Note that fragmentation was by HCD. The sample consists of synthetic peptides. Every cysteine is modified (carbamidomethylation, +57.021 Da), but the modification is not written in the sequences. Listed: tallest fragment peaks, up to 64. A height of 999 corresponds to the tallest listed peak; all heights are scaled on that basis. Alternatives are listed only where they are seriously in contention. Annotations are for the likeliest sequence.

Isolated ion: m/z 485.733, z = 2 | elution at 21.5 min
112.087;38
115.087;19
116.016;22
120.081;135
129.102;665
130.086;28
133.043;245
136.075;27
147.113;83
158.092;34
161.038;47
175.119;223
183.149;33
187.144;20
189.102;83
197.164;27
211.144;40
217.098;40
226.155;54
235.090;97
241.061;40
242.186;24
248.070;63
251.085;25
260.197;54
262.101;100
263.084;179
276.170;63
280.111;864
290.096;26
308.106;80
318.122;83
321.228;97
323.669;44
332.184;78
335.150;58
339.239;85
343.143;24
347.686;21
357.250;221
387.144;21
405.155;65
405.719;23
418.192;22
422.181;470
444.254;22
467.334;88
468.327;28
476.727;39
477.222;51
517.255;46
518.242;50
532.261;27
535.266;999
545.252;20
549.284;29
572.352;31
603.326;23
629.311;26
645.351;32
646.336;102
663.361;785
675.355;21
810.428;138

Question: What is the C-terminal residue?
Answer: R (arginine).

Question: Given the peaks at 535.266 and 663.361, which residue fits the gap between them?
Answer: The observed gap, 128.095, agrees with the residue mass of lysine (K), 128.095.

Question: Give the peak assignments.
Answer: 535.266 is y4, 280.111 is a2, 663.361 is y5, 422.181 is y3, 133.043 is a1, 175.119 is y1, 810.428 is y6, 120.081 is F immonium, 646.336 is y5-NH3, 318.122 is y2-NH3, 308.106 is b2, 332.184 is y5 2+, 405.155 is y3-NH3, 248.070 is internal-SC, 276.170 is internal-FK, 335.150 is y2, 477.222 is precursor-NH3 2+, 518.242 is y4-NH3, 517.255 is y4-H2O, 323.669 is y5-NH3 2+, 476.727 is precursor-H2O 2+, 112.087 is R-NH3 immonium, 158.092 is y1-NH3, 645.351 is y5-H2O, 549.284 is b4, 532.261 is b4-NH3, 290.096 is b2-H2O, 242.186 is internal-KL, 405.719 is y6 2+, 418.192 is b3-H2O

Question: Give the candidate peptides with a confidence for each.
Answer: CFKLSCR
Conf.: 99%

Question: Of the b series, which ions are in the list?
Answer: b2 and b4.

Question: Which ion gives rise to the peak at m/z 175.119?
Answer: m/z 175.119 represents y1, namely the last residue (R), charge 1+.

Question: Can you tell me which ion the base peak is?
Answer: The peak at m/z 535.266 is the ion y4, which here means the last 4 residues (LSCR), charge 1+.